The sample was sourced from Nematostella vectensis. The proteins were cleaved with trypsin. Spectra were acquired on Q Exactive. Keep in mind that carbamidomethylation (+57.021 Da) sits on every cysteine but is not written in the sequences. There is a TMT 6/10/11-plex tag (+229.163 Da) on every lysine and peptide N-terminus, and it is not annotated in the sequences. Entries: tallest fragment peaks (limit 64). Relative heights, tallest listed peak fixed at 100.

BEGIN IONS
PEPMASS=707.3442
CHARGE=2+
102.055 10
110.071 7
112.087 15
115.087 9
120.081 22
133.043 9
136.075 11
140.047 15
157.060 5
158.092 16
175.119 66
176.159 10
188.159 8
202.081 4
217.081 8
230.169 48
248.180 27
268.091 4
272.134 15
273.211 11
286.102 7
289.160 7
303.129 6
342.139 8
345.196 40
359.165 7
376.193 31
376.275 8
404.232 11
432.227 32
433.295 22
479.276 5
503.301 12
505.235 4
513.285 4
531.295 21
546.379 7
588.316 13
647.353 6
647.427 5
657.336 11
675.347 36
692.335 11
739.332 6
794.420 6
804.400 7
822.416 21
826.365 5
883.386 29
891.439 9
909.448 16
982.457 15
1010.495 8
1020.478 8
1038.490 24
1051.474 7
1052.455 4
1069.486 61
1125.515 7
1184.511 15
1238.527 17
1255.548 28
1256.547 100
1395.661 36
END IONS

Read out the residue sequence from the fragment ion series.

At charge 2+, a precursor m/z of 707.3442 gives a neutral mass of 1412.674 Da.

y series read C-terminus first; origin at water plus a proton (19.018):
y1 175.119: +156.101 = R
y2 289.160: +114.041 = N
y3 376.193: +87.033 = S
y4 505.235: +129.042 = E
y6 739.332: +234.097 = possibly A + Y, or F + S, or H + P (order not shown)
y7 826.365: +87.033 = S
y8 883.386: +57.021 = G
y9 982.457: +99.071 = V
y10 1069.486: +87.029 = S
From the final y ion to the full peptide (MH+): 344.20 = D with the terminal +229.16

In the b series, reading runs from the N-terminus and begins at a proton (1.007):
b1 345.196: +344.189 = D with the terminal +229.16
b2 432.227: +87.031 = S
b3 531.295: +99.068 = V
b4 588.316: +57.021 = G
b5 675.347: +87.031 = S
b6 822.416: +147.069 = F
b7 909.448: +87.032 = S
b8 1038.490: +129.042 = E
b9 1125.515: +87.025 = S
Last b ion to whole peptide (MH+, less water): 270.16 = possibly N + R (order not shown)

Result: DSVGSFSESNR, 1412.673 Da (calculated).

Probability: 99%
Peak assignments: 102.06 = Imm-E | 112.09 = Imm-R-NH3 | 120.08 = Imm-F | 158.09 = y1-NH3 | 175.12 = y1 | 202.08 = int. SN | 217.08 = int. SE | 230.17 = intact tag | 272.13 = y2-NH3 | 289.16 = y2 | 345.20 = b1 | 359.17 = y3-NH3 | 376.19 = y3 | 404.23 = a2 | 432.23 = b2 | 503.30 = a3 | 505.24 = y4 | 513.29 = b3-H2O | 531.30 = b3 | 588.32 = b4 | 647.35 = a5 | 657.34 = b5-H2O | 675.35 = b5 | 739.33 = y6 | 794.42 = a6 | 804.40 = b6-H2O | 822.42 = b6 | 826.37 = y7 | 883.39 = y8 | 891.44 = b7-H2O | 909.45 = b7 | 982.46 = y9 | 1010.50 = a8 | 1020.48 = b8-H2O | 1038.49 = b8 | 1051.47 = y10-H2O | 1052.46 = y10-NH3 | 1069.49 = y10 | 1125.52 = b9